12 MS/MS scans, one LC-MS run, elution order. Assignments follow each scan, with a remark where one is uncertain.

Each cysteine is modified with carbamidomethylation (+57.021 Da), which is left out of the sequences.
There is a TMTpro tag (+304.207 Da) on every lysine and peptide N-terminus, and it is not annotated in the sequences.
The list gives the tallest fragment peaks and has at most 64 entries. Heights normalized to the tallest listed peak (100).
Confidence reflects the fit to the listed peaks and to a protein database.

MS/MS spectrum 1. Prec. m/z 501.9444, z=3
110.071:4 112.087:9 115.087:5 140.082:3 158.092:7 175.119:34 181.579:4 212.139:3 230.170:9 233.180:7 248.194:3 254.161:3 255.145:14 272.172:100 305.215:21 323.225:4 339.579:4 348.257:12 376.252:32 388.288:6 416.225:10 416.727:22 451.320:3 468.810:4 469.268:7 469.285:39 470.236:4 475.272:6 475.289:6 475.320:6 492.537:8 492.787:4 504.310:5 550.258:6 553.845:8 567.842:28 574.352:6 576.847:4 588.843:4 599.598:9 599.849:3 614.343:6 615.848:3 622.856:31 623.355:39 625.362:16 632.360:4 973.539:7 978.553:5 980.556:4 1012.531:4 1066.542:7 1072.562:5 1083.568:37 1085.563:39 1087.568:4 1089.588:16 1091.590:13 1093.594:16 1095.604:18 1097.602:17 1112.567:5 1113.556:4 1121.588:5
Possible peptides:
1) AQKS[+79.9663]EPR	99%
Calculated monoisotopic mass: 1502.8103 Da
Precursor error: +0.7 ppm
From protein: RNA-binding motif protein, X-linked 2 (RBMX2, Q9Y388)
Assigned peaks:
- 112.087: R-NH3 immonium
- 158.092: y_1-NH3+
- 175.119: y_1+
- 254.161: y_2-H2O+
- 255.145: y_2-NH3+
- 272.172: y_2+
- 305.215: tag ion
- 348.257: a_1+
- 376.252: b_1+
- 468.810: b_3++
- 469.285: precursor-H3PO4+++
- 470.236: y_4-H3PO4+
- 504.310: b_2+
- 567.842: b_5-H3PO4++

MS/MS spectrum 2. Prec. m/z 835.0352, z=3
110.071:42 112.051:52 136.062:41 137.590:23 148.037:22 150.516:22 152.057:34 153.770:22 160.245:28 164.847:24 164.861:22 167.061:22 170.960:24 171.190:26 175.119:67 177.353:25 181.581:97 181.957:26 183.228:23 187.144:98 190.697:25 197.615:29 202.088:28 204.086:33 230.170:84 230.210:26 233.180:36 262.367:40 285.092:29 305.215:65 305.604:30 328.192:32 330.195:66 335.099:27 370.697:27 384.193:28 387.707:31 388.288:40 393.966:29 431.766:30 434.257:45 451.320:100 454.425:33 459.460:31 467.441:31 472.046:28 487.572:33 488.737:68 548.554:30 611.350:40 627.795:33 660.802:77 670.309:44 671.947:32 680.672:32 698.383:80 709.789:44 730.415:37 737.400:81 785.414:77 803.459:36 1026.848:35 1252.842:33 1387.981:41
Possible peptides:
1) RDT[+79.9663]DSDTQDANDSSCK	98%
Calculated monoisotopic mass: 2502.0827 Da
Precursor error: +0.4 ppm
From protein: Disks large-associated protein 4 (DLGAP4, Q9Y2H0)
Assigned peaks:
- 305.215: tag ion
- 330.195: b_3-H3PO4++
- 335.099: int(SSC)
- 387.707: b_4-H3PO4++
- 451.320: y_1+
- 488.737: b_6-H3PO4++
- 611.350: y_2+
- 660.802: b_9-H3PO4++
- 698.383: y_3+
- 709.789: b_9++
- 785.414: y_4+

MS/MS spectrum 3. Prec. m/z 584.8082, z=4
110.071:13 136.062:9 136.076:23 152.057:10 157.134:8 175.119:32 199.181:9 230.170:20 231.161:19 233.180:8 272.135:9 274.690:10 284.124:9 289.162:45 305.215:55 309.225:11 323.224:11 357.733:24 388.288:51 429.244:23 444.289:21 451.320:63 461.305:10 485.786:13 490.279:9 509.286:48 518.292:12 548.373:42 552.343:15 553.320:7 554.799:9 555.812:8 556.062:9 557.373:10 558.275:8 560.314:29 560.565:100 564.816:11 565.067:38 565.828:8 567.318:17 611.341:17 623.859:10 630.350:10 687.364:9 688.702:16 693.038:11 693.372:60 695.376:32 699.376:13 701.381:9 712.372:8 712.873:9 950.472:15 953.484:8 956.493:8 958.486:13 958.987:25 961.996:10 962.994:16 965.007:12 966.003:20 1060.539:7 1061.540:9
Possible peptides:
1) RLAS[+79.9663]TSDIEEKENR	95%
Calculated monoisotopic mass: 2335.2030 Da
Precursor error: +0.3 ppm
From protein: Protein phosphatase 1 regulatory subunit 12A (PPP1R12A, O14974)
Assigned peaks:
- 175.119: y_1+
- 231.161: b_1++
- 272.135: y_2-NH3+
- 289.162: y_2+
- 305.215: tag ion
- 323.224: b_3++
- 357.733: b_4-H3PO4++
- 490.279: y_5++
- 509.286: b_7-H3PO4++
- 554.799: y_6++
- 557.373: b_2-NH3+
- 558.275: b_7++
- 560.314: precursor-H3PO4++++
- 565.828: b_8-H3PO4++
- 611.341: y_7++
- 630.350: b_9-H3PO4++
- 712.372: y_9++
- 712.873: y_9++ M+1

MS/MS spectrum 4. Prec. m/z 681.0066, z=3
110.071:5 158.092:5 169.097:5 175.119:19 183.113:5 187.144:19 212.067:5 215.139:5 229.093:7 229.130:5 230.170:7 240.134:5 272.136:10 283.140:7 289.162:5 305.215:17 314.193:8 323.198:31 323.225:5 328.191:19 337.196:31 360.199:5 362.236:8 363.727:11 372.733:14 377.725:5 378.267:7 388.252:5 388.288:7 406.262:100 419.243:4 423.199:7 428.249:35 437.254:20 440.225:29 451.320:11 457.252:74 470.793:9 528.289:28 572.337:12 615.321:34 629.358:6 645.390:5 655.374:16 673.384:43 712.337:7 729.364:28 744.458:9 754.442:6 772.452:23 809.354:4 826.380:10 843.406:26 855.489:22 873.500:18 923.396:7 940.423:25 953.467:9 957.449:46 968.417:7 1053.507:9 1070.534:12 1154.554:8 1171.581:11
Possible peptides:
1) TPS[+79.9663]TVTLNNNSAPANR	80%
2) TPST[+79.9663]VTLNNNSAPANR	15%
The site of the modification is ambiguous.
From protein: Kinase D-interacting substrate of 220 kDa (KIDINS220, Q9ULH0)
Assigned peaks (best match):
- 158.092: y_1-NH3+
- 169.097: int(AP)
- 175.119: y_1+
- 187.144: int(TL-CO)
- 215.139: int(TL)
- 229.093: int(NN)
- 229.130: y_4++
- 240.134: int(APA)
- 272.136: y_2-NH3+
- 283.140: int(PAN)
- 289.162: y_2+
- 305.215: tag ion
- 360.199: y_3+
- 378.267: a_1+
- 406.262: b_1+
- 428.249: int(VTLN)
- 440.225: y_4-NH3+
- 457.252: y_4+
- 528.289: y_5+
- 572.337: b_3-H3PO4+
- 615.321: y_6+
- 673.384: b_4-H3PO4+
- 712.337: y_7-NH3+
- 729.364: y_7+
- 772.452: b_5-H3PO4+
- 826.380: y_8-NH3+
- 843.406: y_8+
- 873.500: b_6-H3PO4+
- 940.423: y_9-NH3+
- 953.467: b_6-H2O+
- 957.449: y_9+
- 1053.507: y_10-NH3+
- 1070.534: y_10+
- 1154.554: y_11-NH3+
- 1171.581: y_11+

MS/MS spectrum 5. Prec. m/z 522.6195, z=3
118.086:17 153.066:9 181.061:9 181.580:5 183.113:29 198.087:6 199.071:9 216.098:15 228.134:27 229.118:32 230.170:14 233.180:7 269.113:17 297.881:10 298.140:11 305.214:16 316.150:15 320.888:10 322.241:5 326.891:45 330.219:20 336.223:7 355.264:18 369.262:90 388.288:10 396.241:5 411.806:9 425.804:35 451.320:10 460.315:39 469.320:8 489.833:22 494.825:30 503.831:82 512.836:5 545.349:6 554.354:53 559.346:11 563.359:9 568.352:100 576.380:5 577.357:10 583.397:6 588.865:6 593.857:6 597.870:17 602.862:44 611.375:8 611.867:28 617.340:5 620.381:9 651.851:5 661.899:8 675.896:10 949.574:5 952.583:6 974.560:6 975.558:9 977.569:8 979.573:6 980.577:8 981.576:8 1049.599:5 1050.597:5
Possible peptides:
1) KLS[+79.9663]SESQV	75%
2) KLSS[+79.9663]ESQV	25%
The site of the modification is ambiguous.
From protein: Low-density lipoprotein receptor-related protein 4 (LRP4, O75096)
Assigned peaks (best match):
- 118.086: y_1+
- 198.087: int(SQ-H2O)
- 216.098: int(SQ)
- 228.134: y_2-H2O+
- 229.118: y_2-NH3+
- 305.214: tag ion
- 316.150: y_3-NH3+
- 369.262: b_1++
- 425.804: b_2++
- 460.315: b_3-H3PO4++
- 503.831: b_4-H3PO4++
- 568.352: b_5-H3PO4++
- 611.867: b_6-H3PO4++
- 617.340: b_5++
- 651.851: b_6-H2O++
- 675.896: b_7-H3PO4++

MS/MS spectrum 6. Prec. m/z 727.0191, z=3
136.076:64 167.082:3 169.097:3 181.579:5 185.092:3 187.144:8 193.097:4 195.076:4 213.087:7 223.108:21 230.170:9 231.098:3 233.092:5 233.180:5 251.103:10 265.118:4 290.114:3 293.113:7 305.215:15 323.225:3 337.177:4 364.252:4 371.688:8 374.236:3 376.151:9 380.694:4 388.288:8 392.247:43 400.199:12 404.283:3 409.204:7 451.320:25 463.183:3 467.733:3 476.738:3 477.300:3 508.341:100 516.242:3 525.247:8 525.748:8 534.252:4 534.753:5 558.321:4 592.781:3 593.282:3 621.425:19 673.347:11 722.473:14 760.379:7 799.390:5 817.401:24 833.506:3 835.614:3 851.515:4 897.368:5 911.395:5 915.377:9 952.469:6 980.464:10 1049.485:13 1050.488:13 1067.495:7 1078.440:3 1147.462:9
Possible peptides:
1) SPS[+79.9663]DSGYSYETIGK	90%
2) S[+79.9663]PSDSGYSYETIGK	5%
The site of the modification is ambiguous.
Calculated monoisotopic mass: 2178.0379 Da
Precursor error: -1.1 ppm
From protein: Microtubule-associated protein 1B (MAP1B, P46821)
Assigned peaks (best match):
- 136.076: Y immonium
- 213.087: int(ET-H2O)
- 223.108: int(YS-CO)
- 231.098: int(ET)
- 233.092: int(YS-H2O)
- 251.103: int(YS)
- 265.118: int(YE-CO)
- 293.113: int(YE)
- 305.215: tag ion
- 364.252: a_1+
- 392.247: b_1+
- 451.320: y_1+
- 508.341: y_2+
- 558.321: b_3-H3PO4+
- 621.425: y_3+
- 673.347: b_4-H3PO4+
- 722.473: y_4+
- 760.379: b_5-H3PO4+
- 817.401: b_6-H3PO4+
- 833.506: y_5-H2O+
- 851.515: y_5+
- 897.368: b_6-H2O+
- 915.377: b_6+
- 980.464: b_7-H3PO4+
- 1067.495: b_8-H3PO4+
- 1078.440: b_7+
- 1147.462: b_8-H2O+

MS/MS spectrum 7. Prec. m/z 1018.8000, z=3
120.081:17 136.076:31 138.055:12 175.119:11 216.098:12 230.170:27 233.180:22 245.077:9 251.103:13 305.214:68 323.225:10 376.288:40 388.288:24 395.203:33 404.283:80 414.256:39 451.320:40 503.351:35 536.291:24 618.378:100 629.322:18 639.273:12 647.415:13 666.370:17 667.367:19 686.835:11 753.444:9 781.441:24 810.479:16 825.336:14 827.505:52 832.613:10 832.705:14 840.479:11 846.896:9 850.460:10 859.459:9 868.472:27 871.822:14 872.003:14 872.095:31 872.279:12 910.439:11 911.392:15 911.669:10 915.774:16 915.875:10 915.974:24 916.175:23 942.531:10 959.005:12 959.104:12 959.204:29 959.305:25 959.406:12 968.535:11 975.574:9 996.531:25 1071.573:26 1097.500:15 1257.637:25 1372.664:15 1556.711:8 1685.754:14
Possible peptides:
1) KVVDY[+79.9663]SQFQESDDADEDYGR	50%
2) something unlisted	50%
Assigned peaks:
- 120.081: F immonium
- 136.076: Y immonium
- 175.119: y_1+
- 305.214: tag ion
- 395.203: y_3+
- 639.273: y_5+
- 825.336: y_7+

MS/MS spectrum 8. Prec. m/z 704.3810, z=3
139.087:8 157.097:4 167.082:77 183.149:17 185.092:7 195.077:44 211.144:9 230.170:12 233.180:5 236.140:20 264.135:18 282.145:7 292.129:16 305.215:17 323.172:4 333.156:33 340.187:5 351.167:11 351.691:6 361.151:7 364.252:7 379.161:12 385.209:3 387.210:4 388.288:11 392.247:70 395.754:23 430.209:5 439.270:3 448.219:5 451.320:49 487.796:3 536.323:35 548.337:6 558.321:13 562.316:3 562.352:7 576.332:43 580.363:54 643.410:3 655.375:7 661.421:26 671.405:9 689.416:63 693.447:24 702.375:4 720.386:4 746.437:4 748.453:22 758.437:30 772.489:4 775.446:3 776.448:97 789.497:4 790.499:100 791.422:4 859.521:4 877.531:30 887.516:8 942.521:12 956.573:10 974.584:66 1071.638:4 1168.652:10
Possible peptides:
1) SPSLSPS[+79.9663]PPSPLEK	98%
Calculated monoisotopic mass: 2110.1208 Da
Precursor error: +0.2 ppm
From protein: Microtubule-associated protein 1B (MAP1B, P46821)
Assigned peaks:
- 157.097: int(PS-CO)
- 167.082: int(PS-H2O)
- 183.149: int(PL-CO)
- 185.092: int(PS)
- 211.144: int(PL)
- 264.135: int(PPS-H2O)
- 282.145: int(PPS)
- 305.215: tag ion
- 340.187: int(PLE)
- 364.252: a_1+
- 385.209: int(PSLS)
- 392.247: b_1+
- 395.754: y_4++
- 439.270: y_5++
- 451.320: y_1+
- 487.796: y_6++
- 536.323: y_7++
- 548.337: a_3+
- 558.321: b_3-H2O+
- 562.352: y_2-H2O+
- 576.332: b_3+
- 580.363: y_2+
- 661.421: a_4+
- 671.405: b_4-H2O+
- 689.416: b_4+
- 693.447: y_3+
- 748.453: a_5+
- 758.437: b_5-H2O+
- 772.489: y_4-H2O+
- 776.448: b_5+
- 790.499: y_4+
- 859.521: y_5-H2O+
- 877.531: y_5+
- 942.521: b_7-H3PO4+
- 956.573: y_6-H2O+
- 974.584: y_6+
- 1071.638: y_7+

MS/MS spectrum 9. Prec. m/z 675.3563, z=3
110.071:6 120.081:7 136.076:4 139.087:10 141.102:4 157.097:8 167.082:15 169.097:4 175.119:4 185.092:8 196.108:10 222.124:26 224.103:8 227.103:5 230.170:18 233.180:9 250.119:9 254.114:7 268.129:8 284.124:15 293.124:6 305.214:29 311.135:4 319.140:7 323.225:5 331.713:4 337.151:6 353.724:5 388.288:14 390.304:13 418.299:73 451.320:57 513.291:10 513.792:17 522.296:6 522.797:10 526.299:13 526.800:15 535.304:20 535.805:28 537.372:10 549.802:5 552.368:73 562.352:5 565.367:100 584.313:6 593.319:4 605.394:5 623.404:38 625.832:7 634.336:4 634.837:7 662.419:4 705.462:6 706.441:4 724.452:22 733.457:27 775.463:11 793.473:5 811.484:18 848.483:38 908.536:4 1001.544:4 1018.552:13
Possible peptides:
1) LFPADTS[+79.9663]PSTATK	85%
2) LFPADT[+79.9663]SPSTATK	15%
The site of the modification is ambiguous.
Calculated monoisotopic mass: 2023.0524 Da
Precursor error: -2.6 ppm
From protein: Zinc finger CCHC domain-containing protein 8 (ZCCHC8, Q6NZY4)
Assigned peaks (best match):
- 120.081: F immonium
- 141.102: int(PA-CO)
- 157.097: int(PS-CO)
- 167.082: int(PS-H2O)
- 169.097: int(PA)
- 185.092: int(PS)
- 284.124: int(PAD)
- 305.214: tag ion
- 353.724: y_4-H2O++
- 390.304: a_1+
- 418.299: b_1+
- 451.320: y_1+
- 537.372: a_2+
- 552.368: y_2+
- 565.367: b_2+
- 605.394: y_3-H2O+
- 623.404: y_3+
- 662.419: b_3+
- 705.462: a_4+
- 706.441: y_4-H2O+
- 724.452: y_4+
- 733.457: b_4+
- 793.473: y_5-H2O+
- 811.484: y_5+
- 848.483: b_5+
- 908.536: y_6+
- 1018.552: b_7-H3PO4+

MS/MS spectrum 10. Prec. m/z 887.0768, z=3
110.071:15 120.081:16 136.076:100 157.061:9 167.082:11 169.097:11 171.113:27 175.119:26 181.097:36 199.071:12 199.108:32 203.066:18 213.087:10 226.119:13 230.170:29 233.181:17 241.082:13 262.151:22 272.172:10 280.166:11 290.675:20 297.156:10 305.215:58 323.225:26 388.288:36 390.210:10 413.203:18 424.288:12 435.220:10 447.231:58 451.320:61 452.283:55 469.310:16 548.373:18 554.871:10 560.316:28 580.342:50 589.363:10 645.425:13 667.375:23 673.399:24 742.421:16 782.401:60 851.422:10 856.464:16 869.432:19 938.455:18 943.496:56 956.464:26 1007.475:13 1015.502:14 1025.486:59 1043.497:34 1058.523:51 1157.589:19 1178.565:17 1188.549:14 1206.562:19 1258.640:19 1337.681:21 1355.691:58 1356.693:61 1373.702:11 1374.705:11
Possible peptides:
1) FQSDSSSYPTVDSNS[+79.9663]LLGQSR	98%
Calculated monoisotopic mass: 2658.2135 Da
Precursor error: -1.9 ppm
From protein: Serine/arginine repetitive matrix protein 2 (SRRM2, Q9UQ35)
Assigned peaks:
- 120.081: F immonium
- 136.076: Y immonium
- 171.113: int(LG)
- 175.119: y_1+
- 181.097: int(PT-H2O)
- 199.108: int(PT)
- 203.066: int(SD)
- 262.151: y_2+
- 305.215: tag ion
- 390.210: y_3+
- 413.203: int(PTVD)
- 424.288: a_1+
- 447.231: y_4+
- 452.283: b_1+
- 560.316: y_5+
- 580.342: b_2+
- 667.375: b_3+
- 673.399: y_6+
- 742.421: y_7-H3PO4+
- 782.401: b_4+
- 851.422: b_5-H2O+
- 856.464: y_8-H3PO4+
- 869.432: b_5+
- 938.455: b_6-H2O+
- 943.496: y_9-H3PO4+
- 956.464: b_6+
- 1015.502: a_7+
- 1025.486: b_7-H2O+
- 1043.497: b_7+
- 1058.523: y_10-H3PO4+
- 1157.589: y_11-H3PO4+
- 1178.565: a_8+
- 1188.549: b_8-H2O+
- 1206.562: b_8+
- 1258.640: y_12-H3PO4+
- 1355.691: y_13-H3PO4+
- 1356.693: y_13-H3PO4+ M+1

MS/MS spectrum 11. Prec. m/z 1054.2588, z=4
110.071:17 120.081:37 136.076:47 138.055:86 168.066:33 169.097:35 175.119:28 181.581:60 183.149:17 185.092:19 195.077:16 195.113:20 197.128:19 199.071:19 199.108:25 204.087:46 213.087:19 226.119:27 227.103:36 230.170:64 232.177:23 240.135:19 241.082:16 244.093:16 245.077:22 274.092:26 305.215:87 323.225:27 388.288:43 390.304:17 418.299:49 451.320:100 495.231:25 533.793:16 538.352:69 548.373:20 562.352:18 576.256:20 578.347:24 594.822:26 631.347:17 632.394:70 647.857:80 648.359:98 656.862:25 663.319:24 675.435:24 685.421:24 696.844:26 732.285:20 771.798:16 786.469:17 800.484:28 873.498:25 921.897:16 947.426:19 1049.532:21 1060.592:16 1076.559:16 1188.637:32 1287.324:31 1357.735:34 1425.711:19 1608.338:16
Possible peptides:
1) LVDVS[+79.9663]PDRGS[+79.9663]PPSRVPQALNFSPEESDSTFSK	45%
2) LVDVS[+79.9663]PDRGSPPSRVPQALNFS[+79.9663]PEESDSTFSK	20%
3) LVDVS[+79.9663]PDRGSPPS[+79.9663]RVPQALNFSPEESDSTFSK	10%
4) LVDVS[+79.9663]PDRGSPPSRVPQALNFSPEES[+79.9663]DSTFSK	5%
5) something unlisted	20%
The site of the modification is ambiguous.
From protein: G2 and S phase-expressed protein 1 (GTSE1, Q9NYZ3)
Assigned peaks (best match):
- 120.081: F immonium
- 305.215: tag ion
- 390.304: a_1+
- 418.299: b_1+
- 451.320: y_1+
- 538.352: y_2+
- 632.394: b_3+
- 685.421: y_3+
- 696.844: b_10-H3PO4++
- 786.469: y_4+
- 800.484: b_5-H3PO4+
- 873.498: y_5+
- 1425.711: y_24-H3PO4++

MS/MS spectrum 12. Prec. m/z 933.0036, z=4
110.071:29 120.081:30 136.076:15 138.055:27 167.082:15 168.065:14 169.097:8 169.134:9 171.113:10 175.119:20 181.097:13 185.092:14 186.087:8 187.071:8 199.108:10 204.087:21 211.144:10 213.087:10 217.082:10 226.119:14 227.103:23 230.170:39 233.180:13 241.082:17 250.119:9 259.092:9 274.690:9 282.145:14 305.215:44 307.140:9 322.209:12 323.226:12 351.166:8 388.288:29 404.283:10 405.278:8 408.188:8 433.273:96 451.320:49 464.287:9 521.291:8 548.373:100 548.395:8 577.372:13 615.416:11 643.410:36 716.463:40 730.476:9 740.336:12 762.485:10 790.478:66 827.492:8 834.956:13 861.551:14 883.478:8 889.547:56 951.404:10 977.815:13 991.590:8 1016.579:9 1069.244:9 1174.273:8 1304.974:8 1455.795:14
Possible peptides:
1) QPLFVPTTSGPST[+79.9663]PPGLVLPHTEFQPAPK	30%
2) QPLFVPTTS[+79.9663]GPSTPPGLVLPHTEFQPAPK	20%
3) QPLFVPT[+79.9663]TSGPSTPPGLVLPHTEFQPAPK	15%
4) QPLFVPTT[+79.9663]SGPSTPPGLVLPHTEFQPAPK	15%
5) something unlisted	20%
The site of the modification is ambiguous.
Assigned peaks (best match):
- 110.071: H immonium
- 120.081: F immonium
- 167.082: int(PS-H2O)
- 169.097: int(PA)
- 171.113: int(GL)
- 181.097: int(PT-H2O)
- 185.092: int(PS)
- 199.108: int(PT)
- 211.144: int(PL)
- 226.119: int(QP)
- 274.690: y_2++
- 305.215: tag ion
- 405.278: a_1+
- 433.273: b_1+
- 451.320: y_1+
- 464.287: int(PPGLV)
- 548.373: y_2+
- 577.372: int(PPGLVL)
- 615.416: a_3+
- 643.410: b_3+
- 716.463: y_4+
- 740.336: int(PHTEFQ)
- 762.485: a_4+
- 790.478: b_4+
- 827.492: y_5-NH3+
- 861.551: a_5+
- 889.547: b_5+
- 991.590: y_6+
- 1016.579: y_16++
- 1455.795: y_10+

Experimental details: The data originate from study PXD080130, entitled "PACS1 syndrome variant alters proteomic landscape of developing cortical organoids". The sample material stems from Homo sapiens. Sample conditions: material: cortical organoids. Proteolysis: trypsin. The measurements used Orbitrap Fusion Lumos as the mass spectrometer and HCD for fragmentation.